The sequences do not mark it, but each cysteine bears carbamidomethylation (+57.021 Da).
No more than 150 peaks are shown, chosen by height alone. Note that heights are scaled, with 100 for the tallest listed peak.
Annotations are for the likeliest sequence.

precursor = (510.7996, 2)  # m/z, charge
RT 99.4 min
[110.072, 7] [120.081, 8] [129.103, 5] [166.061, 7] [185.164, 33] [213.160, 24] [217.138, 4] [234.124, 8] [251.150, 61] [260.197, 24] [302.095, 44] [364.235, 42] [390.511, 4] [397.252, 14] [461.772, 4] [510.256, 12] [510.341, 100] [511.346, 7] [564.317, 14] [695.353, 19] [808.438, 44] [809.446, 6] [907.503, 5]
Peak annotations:
120.081 → imm F
185.164 → a2
213.160 → b2
564.317 → y4
695.353 → y5
808.438 → y6
809.446 → y6 iso1
907.503 → y7
Best hit: IVLMFLER (99%)
Modified residues: none
Chemical formula: C48H81N11O11S
Backbone bonds with an ion: 4 of 7
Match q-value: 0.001
Order taken from the database: F5-R8

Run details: Taxonomy: Arabidopsis thaliana. Sample details: strain: Columbia-0; genotype: wild type. The proteins had been digested by trypsin. Precursors were fragmented using HCD; instrument: Q Exactive HF.